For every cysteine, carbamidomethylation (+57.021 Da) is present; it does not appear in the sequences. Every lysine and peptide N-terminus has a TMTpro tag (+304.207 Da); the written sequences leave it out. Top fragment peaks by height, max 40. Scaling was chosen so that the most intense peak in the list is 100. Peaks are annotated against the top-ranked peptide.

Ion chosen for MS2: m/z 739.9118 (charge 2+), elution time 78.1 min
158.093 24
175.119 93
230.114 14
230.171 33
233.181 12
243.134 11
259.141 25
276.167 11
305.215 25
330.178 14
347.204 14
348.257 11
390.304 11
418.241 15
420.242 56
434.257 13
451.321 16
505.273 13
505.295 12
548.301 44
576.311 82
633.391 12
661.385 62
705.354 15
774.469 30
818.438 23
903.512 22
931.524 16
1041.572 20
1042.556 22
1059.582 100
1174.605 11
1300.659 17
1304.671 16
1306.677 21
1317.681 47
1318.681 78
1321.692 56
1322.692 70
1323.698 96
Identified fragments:
1059.582 y10
175.119 y1
576.311 y6
661.385 b3
420.242 b1
548.301 b2
774.469 b4
305.215 cleaved tag
259.141 y2-NH3
158.093 y1-NH3
818.438 y8
903.512 b5
1042.556 y10-NH3
1041.572 y10-H2O
931.524 y9
418.241 y4
705.354 y7
347.204 y3
230.114 int ASA
330.178 y3-NH3
505.273 y5
633.391 a3
276.167 y2
243.134 int LE
Peptide: DQLLEASAATR (0.99)
Modifications: only the fixed ones
Calculated mass: 1477.8061 Da
Error: +2.0 ppm
Backbone bonds with an ion: 10 of 10
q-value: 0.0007
Precursor neutral mass: 1477.809 Da

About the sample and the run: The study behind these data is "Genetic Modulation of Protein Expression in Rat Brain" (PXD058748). Source species: Rattus norvegicus. Sample details: material: whole brain. Digest: trypsin. The instrument in this experiment was Orbitrap Fusion; ions were fragmented by HCD.